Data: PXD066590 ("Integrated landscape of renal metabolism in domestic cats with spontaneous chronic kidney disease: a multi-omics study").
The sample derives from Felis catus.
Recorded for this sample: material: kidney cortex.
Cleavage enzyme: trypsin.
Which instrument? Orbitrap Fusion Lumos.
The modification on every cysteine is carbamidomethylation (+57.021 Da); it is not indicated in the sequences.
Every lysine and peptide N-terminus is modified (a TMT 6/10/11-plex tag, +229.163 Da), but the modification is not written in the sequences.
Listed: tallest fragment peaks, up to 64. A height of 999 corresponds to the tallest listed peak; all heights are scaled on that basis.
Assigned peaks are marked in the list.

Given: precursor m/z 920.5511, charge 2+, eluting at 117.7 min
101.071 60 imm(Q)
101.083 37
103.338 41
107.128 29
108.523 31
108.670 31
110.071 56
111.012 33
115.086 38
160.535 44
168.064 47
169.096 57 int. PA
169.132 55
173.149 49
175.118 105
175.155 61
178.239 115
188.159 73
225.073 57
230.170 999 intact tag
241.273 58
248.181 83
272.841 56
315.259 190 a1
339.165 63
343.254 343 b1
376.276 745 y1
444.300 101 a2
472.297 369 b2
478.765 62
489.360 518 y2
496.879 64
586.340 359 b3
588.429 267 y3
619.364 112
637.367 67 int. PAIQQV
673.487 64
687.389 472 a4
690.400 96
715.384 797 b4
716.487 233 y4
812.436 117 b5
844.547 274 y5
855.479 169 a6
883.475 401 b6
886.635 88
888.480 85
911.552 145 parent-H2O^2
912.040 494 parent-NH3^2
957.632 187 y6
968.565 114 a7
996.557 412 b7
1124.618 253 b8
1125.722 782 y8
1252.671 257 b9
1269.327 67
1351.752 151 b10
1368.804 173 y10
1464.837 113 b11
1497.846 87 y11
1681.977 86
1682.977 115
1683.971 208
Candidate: LENEPAIQQVLK
Certainty: 0.99
Also possible: nothing close
Modified residues: only the fixed ones; Theoretical neutral mass: 1839.0871 Da; Precursor error: +0.3 ppm; Explained intensity: 81%; Bond coverage: 11 of 11; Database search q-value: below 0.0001; Taxon: Felis catus